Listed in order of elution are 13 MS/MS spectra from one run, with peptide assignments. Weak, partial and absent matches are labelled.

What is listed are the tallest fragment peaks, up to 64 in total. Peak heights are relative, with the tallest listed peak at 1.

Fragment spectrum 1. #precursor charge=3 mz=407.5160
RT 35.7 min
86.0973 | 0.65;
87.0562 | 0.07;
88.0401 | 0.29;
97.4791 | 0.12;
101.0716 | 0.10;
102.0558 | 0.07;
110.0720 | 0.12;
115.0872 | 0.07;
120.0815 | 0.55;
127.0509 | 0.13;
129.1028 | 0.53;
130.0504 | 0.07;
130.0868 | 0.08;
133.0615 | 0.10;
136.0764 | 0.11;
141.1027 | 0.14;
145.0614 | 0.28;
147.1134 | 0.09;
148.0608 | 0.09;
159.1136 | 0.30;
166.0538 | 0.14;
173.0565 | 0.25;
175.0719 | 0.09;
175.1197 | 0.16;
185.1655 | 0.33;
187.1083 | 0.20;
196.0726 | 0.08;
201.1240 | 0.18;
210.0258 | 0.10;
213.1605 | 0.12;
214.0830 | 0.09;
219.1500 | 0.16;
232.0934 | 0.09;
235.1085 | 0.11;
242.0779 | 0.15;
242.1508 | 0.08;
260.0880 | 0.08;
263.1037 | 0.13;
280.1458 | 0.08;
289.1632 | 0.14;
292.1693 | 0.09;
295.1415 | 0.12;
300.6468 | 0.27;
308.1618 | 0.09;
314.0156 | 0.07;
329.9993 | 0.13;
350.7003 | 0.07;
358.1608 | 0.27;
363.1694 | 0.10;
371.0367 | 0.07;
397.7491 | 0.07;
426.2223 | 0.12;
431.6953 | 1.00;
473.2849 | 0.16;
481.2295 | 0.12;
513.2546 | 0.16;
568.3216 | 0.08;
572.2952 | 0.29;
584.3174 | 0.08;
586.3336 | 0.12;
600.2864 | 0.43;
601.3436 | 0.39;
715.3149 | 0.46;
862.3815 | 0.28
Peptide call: DGSVFDSSHNR
Posterior probability: 99%
Backbone bonds with an ion: 9 of 10
Neutral mass: 1219.526 Da
Order taken from the database: D1-G2
Ions assigned: 431.6953 -> y7 2+; 120.0815 -> imm. F; 715.3149 -> y6; 600.2864 -> y5; 159.1136 -> int SV-CO; 88.0401 -> a1; 862.3815 -> y7; 145.0614 -> a2; 358.1608 -> y6 2+; 300.6468 -> y5 2+; 173.0565 -> b2; 187.1083 -> int SV; 513.2546 -> y4; 175.1197 -> y1; 242.0779 -> b3-H2O; 289.1632 -> y2; 263.1037 -> int FD; 481.2295 -> y8 2+; 110.0720 -> imm. H; 426.2223 -> y3; 235.1085 -> int FD-CO; 232.0934 -> a3; 175.0719 -> int SS; 260.0880 -> b3; 87.0562 -> imm. N

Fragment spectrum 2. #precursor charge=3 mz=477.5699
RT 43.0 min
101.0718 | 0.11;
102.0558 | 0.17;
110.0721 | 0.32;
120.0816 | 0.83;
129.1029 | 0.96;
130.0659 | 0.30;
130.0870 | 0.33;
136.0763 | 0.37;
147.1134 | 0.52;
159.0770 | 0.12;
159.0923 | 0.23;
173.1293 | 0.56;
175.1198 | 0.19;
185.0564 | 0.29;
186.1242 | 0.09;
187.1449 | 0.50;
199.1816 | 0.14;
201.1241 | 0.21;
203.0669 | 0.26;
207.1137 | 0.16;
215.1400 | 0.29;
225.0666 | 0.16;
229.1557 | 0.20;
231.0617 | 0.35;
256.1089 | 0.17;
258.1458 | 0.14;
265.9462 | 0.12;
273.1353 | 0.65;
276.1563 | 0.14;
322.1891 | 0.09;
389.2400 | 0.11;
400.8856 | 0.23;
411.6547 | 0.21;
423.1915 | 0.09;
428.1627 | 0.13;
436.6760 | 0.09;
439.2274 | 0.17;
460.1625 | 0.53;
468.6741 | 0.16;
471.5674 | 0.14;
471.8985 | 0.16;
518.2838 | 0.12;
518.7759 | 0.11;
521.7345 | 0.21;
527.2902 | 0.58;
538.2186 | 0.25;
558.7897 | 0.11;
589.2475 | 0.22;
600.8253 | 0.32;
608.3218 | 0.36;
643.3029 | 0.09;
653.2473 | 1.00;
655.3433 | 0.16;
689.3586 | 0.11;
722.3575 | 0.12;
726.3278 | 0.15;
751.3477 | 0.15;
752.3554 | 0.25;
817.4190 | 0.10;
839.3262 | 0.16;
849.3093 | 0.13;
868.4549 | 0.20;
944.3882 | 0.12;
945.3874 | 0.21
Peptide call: DDFGKNVHELEK
Posterior probability: 99%
Backbone bonds with an ion: 9 of 11
Neutral mass: 1429.688 Da
Order taken from the database: G4-K5, N6-V7
Ions assigned: 129.1029 -> y1-H2O; 120.0816 -> imm. F; 527.2902 -> y9 2+; 147.1134 -> y1; 231.0617 -> b2; 130.0870 -> y1-NH3; 110.0721 -> imm. H; 600.8253 -> y10 2+; 203.0669 -> a2; 400.8856 -> y10 3+; 521.7345 -> b9 2+; 868.4549 -> y7; 102.0558 -> imm. E; 439.2274 -> y11 3+; 471.8985 -> prec-NH3 3+; 655.3433 -> y5; 258.1458 -> y2-H2O; 471.5674 -> prec-H2O 3+; 276.1563 -> y2; 518.2838 -> y4; 389.2400 -> y3; 518.7759 -> y9-NH3 2+

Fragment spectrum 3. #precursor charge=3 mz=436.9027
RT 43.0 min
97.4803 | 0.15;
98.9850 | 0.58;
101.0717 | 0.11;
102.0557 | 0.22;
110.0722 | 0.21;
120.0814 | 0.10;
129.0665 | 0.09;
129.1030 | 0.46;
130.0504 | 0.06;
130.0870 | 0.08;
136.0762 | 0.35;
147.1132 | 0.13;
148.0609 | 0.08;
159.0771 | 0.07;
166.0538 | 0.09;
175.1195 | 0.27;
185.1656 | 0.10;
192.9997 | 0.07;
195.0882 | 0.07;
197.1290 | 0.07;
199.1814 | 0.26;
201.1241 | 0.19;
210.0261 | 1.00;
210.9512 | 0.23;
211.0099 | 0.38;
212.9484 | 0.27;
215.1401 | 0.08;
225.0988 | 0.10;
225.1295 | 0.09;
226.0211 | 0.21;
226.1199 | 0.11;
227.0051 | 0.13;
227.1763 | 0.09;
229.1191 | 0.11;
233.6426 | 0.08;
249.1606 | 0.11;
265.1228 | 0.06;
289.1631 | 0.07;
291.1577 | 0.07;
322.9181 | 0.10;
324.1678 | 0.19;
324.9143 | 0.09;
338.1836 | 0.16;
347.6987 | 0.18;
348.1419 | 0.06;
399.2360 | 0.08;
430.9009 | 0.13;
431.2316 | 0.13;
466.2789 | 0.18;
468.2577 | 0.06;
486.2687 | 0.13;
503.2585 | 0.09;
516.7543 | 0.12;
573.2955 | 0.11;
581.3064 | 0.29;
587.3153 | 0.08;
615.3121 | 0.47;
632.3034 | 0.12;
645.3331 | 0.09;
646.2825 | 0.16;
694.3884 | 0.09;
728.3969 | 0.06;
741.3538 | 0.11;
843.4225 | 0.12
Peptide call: RLESELDKYR
Posterior probability: 99%
Backbone bonds with an ion: 7 of 9
Neutral mass: 1307.686 Da
Order taken from the database: R1-E3
Ions assigned: 615.3121 -> b5; 136.0762 -> imm. Y; 581.3064 -> y4; 175.1195 -> y1; 102.0557 -> imm. E; 347.6987 -> y5 2+; 466.2789 -> y3; 338.1836 -> y2; 431.2316 -> prec-NH3 3+; 430.9009 -> prec-H2O 3+; 486.2687 -> b4; 843.4225 -> b7; 225.1295 -> y3-NH3 2+; 694.3884 -> y5; 233.6426 -> y3 2+; 587.3153 -> a5; 399.2360 -> b3; 291.1577 -> y4 2+; 728.3969 -> b6; 468.2577 -> b4-H2O

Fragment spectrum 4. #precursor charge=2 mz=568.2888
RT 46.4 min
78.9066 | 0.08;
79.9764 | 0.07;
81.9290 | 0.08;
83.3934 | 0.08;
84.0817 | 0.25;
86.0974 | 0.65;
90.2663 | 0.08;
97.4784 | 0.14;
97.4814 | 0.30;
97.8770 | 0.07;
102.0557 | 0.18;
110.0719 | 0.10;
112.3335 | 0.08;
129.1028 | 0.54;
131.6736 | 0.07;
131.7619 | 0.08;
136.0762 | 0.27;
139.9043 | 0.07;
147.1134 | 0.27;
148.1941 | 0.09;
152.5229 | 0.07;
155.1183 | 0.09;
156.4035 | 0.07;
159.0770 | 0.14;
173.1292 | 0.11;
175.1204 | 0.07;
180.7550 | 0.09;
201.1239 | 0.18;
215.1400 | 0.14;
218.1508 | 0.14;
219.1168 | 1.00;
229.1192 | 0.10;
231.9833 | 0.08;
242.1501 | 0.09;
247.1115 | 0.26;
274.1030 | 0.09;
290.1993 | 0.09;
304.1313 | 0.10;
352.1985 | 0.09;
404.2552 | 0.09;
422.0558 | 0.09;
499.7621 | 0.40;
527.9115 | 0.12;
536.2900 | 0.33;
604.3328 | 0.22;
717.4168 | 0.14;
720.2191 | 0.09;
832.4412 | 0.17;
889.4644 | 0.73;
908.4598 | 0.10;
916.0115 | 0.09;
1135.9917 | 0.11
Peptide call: none found
Neutral mass: 1134.563 Da

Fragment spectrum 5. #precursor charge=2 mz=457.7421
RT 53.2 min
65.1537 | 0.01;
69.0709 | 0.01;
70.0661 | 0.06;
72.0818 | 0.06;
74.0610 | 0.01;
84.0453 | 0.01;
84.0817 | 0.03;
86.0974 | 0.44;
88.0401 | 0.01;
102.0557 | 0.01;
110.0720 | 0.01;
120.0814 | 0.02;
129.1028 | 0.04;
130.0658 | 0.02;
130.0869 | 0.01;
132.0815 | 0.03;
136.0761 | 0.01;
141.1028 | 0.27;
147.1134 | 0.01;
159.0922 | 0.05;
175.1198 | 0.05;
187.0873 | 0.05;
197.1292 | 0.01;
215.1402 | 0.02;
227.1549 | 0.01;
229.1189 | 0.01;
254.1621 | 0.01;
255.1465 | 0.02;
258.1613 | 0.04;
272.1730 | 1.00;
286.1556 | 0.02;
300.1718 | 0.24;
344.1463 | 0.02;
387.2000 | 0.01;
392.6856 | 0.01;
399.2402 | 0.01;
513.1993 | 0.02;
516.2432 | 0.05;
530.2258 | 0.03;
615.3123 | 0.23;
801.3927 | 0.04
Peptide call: IWDLDPR
Posterior probability: 95%
Backbone bonds with an ion: 5 of 6
Neutral mass: 913.470 Da
Order taken from the database: D3-L4
Ions assigned: 272.1730 -> y2; 86.0974 -> imm. L/I; 300.1718 -> b2; 615.3123 -> y5; 70.0661 -> imm. P; 175.1198 -> y1; 159.0922 -> imm. W; 801.3927 -> y6; 530.2258 -> int WDLD; 255.1465 -> y2-NH3; 344.1463 -> int DLD; 229.1189 -> int DL; 88.0401 -> imm. D; 387.2000 -> y3; 392.6856 -> y6-NH3 2+; 254.1621 -> y2-H2O

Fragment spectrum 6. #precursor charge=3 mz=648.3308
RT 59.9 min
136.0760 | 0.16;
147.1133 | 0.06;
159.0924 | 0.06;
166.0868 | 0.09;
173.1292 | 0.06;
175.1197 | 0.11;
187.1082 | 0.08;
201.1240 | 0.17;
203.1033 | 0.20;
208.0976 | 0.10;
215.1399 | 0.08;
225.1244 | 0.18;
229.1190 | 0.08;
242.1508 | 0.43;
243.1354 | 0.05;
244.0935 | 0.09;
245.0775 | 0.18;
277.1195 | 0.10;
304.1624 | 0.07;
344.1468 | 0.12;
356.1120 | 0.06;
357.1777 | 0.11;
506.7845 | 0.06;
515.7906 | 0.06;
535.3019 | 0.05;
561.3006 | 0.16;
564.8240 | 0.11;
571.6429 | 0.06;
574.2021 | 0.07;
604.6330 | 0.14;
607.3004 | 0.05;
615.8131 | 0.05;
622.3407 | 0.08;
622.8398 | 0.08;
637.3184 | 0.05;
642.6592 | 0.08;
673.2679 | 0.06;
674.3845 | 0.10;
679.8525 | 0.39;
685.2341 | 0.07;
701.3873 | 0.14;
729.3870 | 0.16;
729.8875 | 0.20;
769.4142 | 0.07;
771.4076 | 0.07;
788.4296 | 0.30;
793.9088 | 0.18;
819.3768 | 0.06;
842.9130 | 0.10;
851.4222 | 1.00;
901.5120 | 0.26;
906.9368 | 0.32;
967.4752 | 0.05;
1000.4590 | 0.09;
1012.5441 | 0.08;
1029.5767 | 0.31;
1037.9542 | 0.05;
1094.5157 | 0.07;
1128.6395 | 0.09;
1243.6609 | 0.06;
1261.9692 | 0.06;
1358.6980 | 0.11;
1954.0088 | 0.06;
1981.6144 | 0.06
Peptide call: LQDEVDDVQLNLEKER
Posterior probability: 99%
Backbone bonds with an ion: 13 of 15
Neutral mass: 1941.971 Da
Order taken from the database: L1-Q2, E13-K14
Ions assigned: 851.4222 -> y14 2+; 242.1508 -> b2; 679.8525 -> y11 2+; 906.9368 -> y15-NH3 2+; 1029.5767 -> y8; 788.4296 -> y6; 901.5120 -> y7; 729.8875 -> y12 2+ 13C; 245.0775 -> int DE; 793.9088 -> y13 2+; 225.1244 -> b2-NH3; 201.1240 -> int EV-CO; 561.3006 -> y4; 729.3870 -> y12 2+; 344.1468 -> int DEV; 564.8240 -> y9 2+; 1358.6980 -> y11; 357.1777 -> b3; 175.1197 -> y1; 842.9130 -> y14-NH3 2+; 674.3845 -> y5; 244.0935 -> int QD; 1128.6395 -> y9; 1012.5441 -> y8-NH3; 642.6592 -> prec-NH3 3+; 229.1190 -> int EV; 622.8398 -> y10 2+ 13C; 622.3407 -> y10 2+; 215.1399 -> int LE-CO; 771.4076 -> y6-NH3; 304.1624 -> y2; 1243.6609 -> y10; 243.1354 -> int LE

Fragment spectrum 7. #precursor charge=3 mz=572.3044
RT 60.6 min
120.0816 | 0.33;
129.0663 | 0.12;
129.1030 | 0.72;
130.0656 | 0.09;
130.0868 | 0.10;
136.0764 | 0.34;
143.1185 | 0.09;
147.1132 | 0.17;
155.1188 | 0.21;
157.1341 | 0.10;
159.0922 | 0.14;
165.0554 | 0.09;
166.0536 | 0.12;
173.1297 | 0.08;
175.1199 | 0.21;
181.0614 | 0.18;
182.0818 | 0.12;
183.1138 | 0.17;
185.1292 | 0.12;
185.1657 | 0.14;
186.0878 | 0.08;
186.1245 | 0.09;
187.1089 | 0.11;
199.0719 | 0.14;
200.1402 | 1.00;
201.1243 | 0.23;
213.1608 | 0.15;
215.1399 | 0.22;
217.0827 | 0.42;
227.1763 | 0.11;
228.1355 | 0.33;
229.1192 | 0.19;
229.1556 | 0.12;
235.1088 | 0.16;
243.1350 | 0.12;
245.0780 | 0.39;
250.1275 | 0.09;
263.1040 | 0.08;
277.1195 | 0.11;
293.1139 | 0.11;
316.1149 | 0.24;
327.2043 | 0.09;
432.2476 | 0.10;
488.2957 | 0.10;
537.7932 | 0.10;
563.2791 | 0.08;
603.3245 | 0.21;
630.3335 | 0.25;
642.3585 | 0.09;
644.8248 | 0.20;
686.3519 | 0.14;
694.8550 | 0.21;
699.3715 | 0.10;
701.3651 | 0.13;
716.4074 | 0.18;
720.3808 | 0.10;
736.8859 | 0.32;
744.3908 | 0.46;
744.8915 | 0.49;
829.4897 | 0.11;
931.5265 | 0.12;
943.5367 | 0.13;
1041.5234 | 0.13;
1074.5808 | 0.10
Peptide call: NIVEGQMNLLDANRK
Posterior probability: 99%
Backbone bonds with an ion: 10 of 14
Neutral mass: 1713.891 Da
Order taken from the database: N1-I2, G5-Q6, A12-R14
Ions assigned: 200.1402 -> a2; 129.1030 -> y1-H2O; 744.8915 -> y13 2+ 13C; 744.3908 -> y13 2+; 228.1355 -> b2; 630.3335 -> y11 2+; 603.3245 -> y5; 694.8550 -> y12 2+; 716.4074 -> y6; 147.1132 -> y1; 943.5367 -> y8; 829.4897 -> y7; 488.2957 -> y4; 1074.5808 -> y9; 130.0868 -> y1-NH3; 537.7932 -> y9 2+; 327.2043 -> b3

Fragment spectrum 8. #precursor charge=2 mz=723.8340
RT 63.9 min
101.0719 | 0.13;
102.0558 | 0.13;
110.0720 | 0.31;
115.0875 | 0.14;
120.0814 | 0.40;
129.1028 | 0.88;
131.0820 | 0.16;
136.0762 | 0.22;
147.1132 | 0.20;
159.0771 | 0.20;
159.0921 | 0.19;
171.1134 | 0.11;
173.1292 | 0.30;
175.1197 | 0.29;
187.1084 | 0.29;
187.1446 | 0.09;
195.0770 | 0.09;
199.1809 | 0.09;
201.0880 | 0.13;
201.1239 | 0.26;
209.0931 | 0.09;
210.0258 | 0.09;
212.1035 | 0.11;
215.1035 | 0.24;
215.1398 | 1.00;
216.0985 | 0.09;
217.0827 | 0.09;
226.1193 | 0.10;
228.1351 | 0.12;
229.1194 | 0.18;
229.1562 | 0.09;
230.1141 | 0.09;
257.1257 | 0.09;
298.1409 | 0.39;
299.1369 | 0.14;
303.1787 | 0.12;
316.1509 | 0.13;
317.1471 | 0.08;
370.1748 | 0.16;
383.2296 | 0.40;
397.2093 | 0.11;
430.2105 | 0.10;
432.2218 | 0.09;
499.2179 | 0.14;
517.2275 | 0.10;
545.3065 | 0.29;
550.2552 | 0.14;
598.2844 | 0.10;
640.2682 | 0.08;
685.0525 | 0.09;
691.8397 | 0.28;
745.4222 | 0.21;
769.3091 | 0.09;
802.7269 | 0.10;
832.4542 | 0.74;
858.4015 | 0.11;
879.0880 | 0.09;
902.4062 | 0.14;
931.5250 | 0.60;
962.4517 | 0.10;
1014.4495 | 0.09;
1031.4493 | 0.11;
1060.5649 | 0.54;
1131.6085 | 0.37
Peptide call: not identified
Neutral mass: 1445.653 Da

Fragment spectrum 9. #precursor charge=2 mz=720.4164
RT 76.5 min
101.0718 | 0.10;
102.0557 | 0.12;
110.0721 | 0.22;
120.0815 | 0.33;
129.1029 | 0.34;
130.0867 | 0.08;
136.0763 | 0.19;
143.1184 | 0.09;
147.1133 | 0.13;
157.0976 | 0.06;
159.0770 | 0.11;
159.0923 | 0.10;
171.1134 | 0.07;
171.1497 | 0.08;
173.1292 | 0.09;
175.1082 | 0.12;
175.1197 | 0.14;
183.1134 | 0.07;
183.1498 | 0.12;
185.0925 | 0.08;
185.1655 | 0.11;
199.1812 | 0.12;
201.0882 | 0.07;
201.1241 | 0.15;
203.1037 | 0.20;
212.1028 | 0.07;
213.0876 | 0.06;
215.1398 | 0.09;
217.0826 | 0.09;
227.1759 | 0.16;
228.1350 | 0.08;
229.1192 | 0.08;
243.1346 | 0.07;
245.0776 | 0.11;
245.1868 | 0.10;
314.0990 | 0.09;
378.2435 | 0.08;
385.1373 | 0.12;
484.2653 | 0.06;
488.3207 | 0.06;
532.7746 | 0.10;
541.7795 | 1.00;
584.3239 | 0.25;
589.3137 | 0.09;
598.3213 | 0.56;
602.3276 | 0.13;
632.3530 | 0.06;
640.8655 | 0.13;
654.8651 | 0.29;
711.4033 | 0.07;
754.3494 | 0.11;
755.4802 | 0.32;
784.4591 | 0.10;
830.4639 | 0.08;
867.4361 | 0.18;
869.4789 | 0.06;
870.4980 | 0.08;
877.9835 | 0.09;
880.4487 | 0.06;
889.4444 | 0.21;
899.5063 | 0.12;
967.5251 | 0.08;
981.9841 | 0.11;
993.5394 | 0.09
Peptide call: unknown
Neutral mass: 1438.818 Da

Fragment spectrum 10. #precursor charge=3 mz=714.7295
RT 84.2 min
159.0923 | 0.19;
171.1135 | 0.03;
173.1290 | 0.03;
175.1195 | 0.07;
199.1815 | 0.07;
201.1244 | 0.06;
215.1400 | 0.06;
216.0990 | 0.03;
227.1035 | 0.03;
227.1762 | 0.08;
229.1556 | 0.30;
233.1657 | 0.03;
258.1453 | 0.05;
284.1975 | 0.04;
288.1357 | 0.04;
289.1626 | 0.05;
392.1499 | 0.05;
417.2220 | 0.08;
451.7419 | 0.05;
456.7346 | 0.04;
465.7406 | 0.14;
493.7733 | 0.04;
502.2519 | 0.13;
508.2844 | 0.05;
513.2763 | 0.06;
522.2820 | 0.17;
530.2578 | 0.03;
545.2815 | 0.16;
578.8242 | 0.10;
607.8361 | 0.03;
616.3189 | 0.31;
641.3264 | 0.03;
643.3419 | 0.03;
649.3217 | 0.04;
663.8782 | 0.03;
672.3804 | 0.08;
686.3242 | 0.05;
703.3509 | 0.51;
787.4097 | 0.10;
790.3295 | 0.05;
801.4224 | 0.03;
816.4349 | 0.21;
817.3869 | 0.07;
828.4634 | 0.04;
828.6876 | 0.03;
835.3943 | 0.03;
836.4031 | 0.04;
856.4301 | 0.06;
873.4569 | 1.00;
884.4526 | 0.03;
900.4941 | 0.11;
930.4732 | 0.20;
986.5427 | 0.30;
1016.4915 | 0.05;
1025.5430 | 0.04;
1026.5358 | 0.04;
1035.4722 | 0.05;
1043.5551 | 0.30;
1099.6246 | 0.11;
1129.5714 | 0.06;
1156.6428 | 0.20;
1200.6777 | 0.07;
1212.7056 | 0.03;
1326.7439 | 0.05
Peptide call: TNKDATWLLLIGISAQQNR
Posterior probability: 99%
Backbone bonds with an ion: 14 of 18
Neutral mass: 2141.167 Da
Order taken from the database: T1-N2, K3-A5, T6-W7
Ions assigned: 873.4569 -> y8; 703.3509 -> y6; 616.3189 -> y5; 986.5427 -> y9; 1043.5551 -> b9; 816.4349 -> y7; 1156.6428 -> b10; 930.4732 -> b8; 159.0923 -> imm. W; 522.2820 -> b9 2+; 545.2815 -> y4; 465.7406 -> b8 2+; 1099.6246 -> y10; 578.8242 -> b10 2+; 417.2220 -> y3; 227.1762 -> int LL; 817.3869 -> b7; 199.1815 -> int LL-CO; 175.1195 -> y1; 201.1244 -> int IS; 513.2763 -> b9-H2O 2+; 856.4301 -> y8-NH3; 686.3242 -> y6-NH3; 289.1626 -> y2; 258.1453 -> int GIS; 1326.7439 -> b12; 1026.5358 -> b9-NH3; 493.7733 -> y9 2+; 456.7346 -> b8-H2O 2+; 284.1975 -> int LIG; 288.1357 -> int TW; 1025.5430 -> b9-H2O; 530.2578 -> b5; 171.1135 -> int IG; 663.8782 -> b12 2+; 1212.7056 -> y11; 173.1290 -> int IS-CO; 216.0990 -> b2

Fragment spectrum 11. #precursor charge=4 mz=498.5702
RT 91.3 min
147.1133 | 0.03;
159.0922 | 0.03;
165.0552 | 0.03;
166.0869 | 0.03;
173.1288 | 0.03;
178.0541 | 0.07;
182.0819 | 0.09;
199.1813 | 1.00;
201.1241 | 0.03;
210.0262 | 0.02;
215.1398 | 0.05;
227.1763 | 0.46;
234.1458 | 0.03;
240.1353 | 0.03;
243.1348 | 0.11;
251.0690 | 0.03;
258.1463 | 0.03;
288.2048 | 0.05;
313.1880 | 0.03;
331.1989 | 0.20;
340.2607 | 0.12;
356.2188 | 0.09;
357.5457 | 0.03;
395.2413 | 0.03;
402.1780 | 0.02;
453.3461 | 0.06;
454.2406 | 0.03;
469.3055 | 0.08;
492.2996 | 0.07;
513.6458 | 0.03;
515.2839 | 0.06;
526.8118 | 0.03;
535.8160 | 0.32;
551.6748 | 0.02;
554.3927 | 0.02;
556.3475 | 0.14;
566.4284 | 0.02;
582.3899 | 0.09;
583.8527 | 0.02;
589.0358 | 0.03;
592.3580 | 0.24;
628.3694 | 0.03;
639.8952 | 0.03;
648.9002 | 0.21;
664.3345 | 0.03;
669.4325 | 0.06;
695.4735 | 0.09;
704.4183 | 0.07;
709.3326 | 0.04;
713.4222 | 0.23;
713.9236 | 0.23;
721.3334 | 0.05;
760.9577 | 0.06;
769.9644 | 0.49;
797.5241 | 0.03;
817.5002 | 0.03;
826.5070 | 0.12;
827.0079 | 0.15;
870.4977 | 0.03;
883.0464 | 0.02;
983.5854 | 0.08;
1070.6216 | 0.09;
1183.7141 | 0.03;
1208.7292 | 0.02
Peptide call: LILLLEILSGEKLPKPSK
Posterior probability: 99%
Backbone bonds with an ion: 14 of 17
Neutral mass: 1990.252 Da
Order taken from the database: G10-E11, P14-K15
Ions assigned: 199.1813 -> a2; 769.9644 -> y14 2+; 227.1763 -> b2; 535.8160 -> y10 2+; 592.3580 -> y11 2+; 713.9236 -> y13 2+ 13C; 713.4222 -> y13 2+; 648.9002 -> y12 2+; 331.1989 -> y3; 827.0079 -> y15 2+ 13C; 556.3475 -> y5; 826.5070 -> y15 2+; 340.2607 -> b3; 243.1348 -> int LE; 1070.6216 -> y10; 356.2188 -> int LLE; 695.4735 -> b6; 469.3055 -> int LLLE; 983.5854 -> y9; 492.2996 -> y9 2+; 704.4183 -> y13-H2O 2+; 669.4325 -> y6; 453.3461 -> b4; 760.9577 -> y14-H2O 2+; 215.1398 -> int LE-CO; 147.1133 -> y1; 173.1288 -> int LS-CO; 258.1463 -> int EK; 313.1880 -> y3-H2O; 589.0358 -> y16 3+; 513.6458 -> y14 3+; 526.8118 -> y10-H2O 2+; 201.1241 -> int LS; 639.8952 -> y12-H2O 2+; 240.1353 -> int EK-H2O; 234.1458 -> y2; 357.5457 -> y10 3+; 797.5241 -> y7; 1183.7141 -> y11; 817.5002 -> y15-H2O 2+; 395.2413 -> y11 3+; 566.4284 -> b5; 883.0464 -> y16 2+

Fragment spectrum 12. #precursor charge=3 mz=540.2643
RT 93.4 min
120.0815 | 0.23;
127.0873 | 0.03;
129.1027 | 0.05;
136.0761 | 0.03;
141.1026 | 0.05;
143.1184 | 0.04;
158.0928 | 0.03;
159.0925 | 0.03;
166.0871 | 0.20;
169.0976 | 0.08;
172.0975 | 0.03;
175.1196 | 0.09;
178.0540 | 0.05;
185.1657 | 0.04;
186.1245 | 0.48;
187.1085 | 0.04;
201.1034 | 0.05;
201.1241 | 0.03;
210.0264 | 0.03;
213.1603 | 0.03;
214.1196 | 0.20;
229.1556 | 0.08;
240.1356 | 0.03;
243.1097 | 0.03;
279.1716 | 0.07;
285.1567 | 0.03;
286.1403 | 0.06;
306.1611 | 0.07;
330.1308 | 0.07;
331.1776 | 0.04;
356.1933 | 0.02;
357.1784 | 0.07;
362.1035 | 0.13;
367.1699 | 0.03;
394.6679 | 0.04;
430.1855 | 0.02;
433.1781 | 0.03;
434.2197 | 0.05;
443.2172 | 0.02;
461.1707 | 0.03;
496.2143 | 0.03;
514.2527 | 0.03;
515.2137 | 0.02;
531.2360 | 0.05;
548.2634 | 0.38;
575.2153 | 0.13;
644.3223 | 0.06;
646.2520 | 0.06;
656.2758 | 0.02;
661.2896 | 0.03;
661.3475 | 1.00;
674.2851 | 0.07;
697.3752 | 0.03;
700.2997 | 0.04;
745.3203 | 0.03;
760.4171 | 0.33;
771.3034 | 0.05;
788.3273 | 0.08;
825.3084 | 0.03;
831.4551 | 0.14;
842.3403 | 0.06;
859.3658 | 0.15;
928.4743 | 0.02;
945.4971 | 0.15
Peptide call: NVMDDVNAVLNQMR
Posterior probability: 99%
Backbone bonds with an ion: 10 of 13
Neutral mass: 1617.771 Da
Order taken from the database: N1-V2, M3-D5
Ions assigned: 661.3475 -> y5; 186.1245 -> a2; 548.2634 -> y4; 760.4171 -> y6; 214.1196 -> b2; 859.3658 -> b8; 945.4971 -> y8; 831.4551 -> y7; 575.2153 -> b5; 362.1035 -> int MDD; 175.1196 -> y1; 788.3273 -> b7; 674.2851 -> b6; 330.1308 -> int DDV; 306.1611 -> y2; 644.3223 -> y5-NH3; 842.3403 -> b8-NH3; 531.2360 -> y4-NH3; 434.2197 -> y3; 771.3034 -> b7-NH3; 185.1657 -> int VL-CO; 331.1776 -> y5 2+; 285.1567 -> int VNA; 213.1603 -> int VL; 158.0928 -> y1-NH3; 461.1707 -> int VMDD; 243.1097 -> int NQ; 928.4743 -> y8-NH3; 656.2758 -> b6-H2O; 356.1933 -> int LNQ

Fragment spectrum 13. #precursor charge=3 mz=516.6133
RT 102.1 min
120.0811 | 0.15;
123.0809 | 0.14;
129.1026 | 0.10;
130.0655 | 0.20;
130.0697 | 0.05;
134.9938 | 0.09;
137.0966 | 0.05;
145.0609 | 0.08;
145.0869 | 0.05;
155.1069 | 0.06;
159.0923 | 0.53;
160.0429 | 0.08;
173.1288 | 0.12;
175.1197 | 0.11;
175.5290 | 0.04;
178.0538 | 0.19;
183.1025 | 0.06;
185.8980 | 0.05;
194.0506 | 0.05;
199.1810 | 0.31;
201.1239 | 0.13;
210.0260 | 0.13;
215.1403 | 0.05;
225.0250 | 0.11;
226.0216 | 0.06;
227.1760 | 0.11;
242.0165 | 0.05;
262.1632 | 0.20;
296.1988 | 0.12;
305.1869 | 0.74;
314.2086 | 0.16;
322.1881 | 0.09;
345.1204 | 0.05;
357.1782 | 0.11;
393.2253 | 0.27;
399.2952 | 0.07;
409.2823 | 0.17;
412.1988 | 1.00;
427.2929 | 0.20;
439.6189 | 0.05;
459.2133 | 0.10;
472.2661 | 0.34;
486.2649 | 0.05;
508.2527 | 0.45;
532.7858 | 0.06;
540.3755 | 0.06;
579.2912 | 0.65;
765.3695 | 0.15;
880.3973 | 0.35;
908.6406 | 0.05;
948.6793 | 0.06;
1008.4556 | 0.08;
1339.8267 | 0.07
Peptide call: ILSLIQDWADAFR
Posterior probability: 99%
Backbone bonds with an ion: 11 of 12
Neutral mass: 1546.818 Da
Order taken from the database: none
Ions assigned: 579.2912 -> y5; 159.0923 -> imm. W; 508.2527 -> y4; 880.3973 -> y7; 199.1810 -> a2; 393.2253 -> y3; 427.2929 -> b4; 409.2823 -> b4-H2O; 314.2086 -> b3; 765.3695 -> y6; 120.0811 -> imm. F; 201.1239 -> int LS; 296.1988 -> b3-H2O; 173.1288 -> int LS-CO; 175.1197 -> y1; 227.1760 -> b2; 357.1782 -> int IQD; 322.1881 -> y2; 1008.4556 -> y8; 399.2952 -> a4; 540.3755 -> b5

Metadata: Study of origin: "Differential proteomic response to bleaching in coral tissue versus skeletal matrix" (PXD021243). The sample: organism: Montipora capitata; material: skeletal matrix; treatment: non-bleached. Cleavage enzyme: trypsin. Fragmentation was carried out by HCD, with Q Exactive as the instrument.